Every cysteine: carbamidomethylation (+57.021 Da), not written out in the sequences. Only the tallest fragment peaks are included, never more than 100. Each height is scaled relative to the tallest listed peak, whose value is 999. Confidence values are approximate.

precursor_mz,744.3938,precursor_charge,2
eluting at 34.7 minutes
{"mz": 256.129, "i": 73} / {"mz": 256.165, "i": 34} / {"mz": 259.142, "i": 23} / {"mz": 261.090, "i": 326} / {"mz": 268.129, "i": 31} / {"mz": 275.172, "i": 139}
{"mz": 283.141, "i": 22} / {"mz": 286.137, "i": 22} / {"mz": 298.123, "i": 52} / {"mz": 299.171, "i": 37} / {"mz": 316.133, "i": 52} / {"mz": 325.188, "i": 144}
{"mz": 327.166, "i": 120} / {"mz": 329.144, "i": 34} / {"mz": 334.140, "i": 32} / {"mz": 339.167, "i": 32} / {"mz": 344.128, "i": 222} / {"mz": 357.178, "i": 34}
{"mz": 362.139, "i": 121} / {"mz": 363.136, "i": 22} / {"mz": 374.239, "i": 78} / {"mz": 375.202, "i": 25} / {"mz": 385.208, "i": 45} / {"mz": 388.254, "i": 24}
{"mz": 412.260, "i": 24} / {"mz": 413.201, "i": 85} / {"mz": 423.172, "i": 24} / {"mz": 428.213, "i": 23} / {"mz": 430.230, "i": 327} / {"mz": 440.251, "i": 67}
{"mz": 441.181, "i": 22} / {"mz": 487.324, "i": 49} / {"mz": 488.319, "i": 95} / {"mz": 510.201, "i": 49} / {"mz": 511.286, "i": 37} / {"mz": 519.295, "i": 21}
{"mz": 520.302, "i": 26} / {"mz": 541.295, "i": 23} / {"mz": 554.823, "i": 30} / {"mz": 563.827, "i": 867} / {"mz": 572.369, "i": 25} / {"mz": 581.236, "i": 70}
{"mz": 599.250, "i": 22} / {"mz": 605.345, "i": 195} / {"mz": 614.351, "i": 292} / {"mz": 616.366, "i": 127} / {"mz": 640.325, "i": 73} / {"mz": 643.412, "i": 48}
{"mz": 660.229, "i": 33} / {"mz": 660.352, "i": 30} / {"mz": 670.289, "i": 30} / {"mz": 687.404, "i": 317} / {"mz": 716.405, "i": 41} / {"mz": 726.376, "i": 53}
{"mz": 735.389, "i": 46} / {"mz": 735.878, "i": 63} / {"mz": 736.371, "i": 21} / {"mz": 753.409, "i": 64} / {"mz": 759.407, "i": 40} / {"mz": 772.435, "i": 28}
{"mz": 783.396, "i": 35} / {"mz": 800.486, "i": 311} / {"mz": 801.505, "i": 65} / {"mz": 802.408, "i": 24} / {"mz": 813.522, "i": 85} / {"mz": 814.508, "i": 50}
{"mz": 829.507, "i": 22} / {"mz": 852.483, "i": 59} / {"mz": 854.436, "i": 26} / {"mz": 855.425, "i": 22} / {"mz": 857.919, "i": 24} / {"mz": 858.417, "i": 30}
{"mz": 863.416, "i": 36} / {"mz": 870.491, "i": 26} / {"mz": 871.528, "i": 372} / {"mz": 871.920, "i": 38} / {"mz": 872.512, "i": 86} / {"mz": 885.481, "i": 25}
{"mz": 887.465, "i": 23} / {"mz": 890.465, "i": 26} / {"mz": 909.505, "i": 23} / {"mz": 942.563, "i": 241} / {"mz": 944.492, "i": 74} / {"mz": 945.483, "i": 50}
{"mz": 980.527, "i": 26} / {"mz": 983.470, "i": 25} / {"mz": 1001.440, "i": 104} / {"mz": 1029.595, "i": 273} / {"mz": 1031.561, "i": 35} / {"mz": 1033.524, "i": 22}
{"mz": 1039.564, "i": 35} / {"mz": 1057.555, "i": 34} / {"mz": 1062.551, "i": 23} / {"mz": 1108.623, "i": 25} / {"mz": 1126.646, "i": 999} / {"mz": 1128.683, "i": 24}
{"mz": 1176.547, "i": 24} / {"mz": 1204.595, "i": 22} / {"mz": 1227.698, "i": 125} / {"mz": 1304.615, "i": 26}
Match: EMTPSAALAEIVGAK
Confidence in the match: near certain
Error: +2.0 ppm | Organism: Myxococcus xanthus | Measured neutral mass: 1486.773 Da | Residues the ladder does not order: E1-M2, G13-K15
Fragment matches:
* 275.172 = y3 +GAK
* 374.239 = y4 +V
* 487.324 = y5 +I
* 616.366 = y6 +E
* 687.404 = y7 +A
* 800.486 = y8 +L
* 871.528 = y9 +A
* 942.563 = y10 +A
* 1029.595 = y11 +S
* 1126.646 = y12 +P
* 563.827 = y12++
* 1227.698 = y13 +T
* 614.351 = y13++
* 261.090 = b2 +EM
* 362.139 = b3 +T
* 554.823 = y12-H2O++
* 605.345 = y13-H2O++
* 344.128 = b3-H2O
* 441.181 = b4-H2O
* 599.250 = b6-H2O
* 670.289 = b7-H2O
* 334.140 = a3
* 735.389 = p-H2O++
* 735.878 = p-NH3++
* 256.129 = internal PSA
* 256.165 = internal AAL
* 268.129 = internal TPS-H2O
* 286.137 = internal TPS
* 327.166 = internal PSAA
* 357.178 = internal TPSA
* 385.208 = internal ALAE
* 440.251 = internal PSAAL
* 511.286 = internal PSAALA

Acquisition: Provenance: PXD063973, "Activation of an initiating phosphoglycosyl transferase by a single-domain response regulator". The specimen is from Myxococcus xanthus DK 1622. The sample: strain: DK1622 background; material: cells. Cleaved with trypsin. Measured on Orbitrap Exploris 480 (HCD).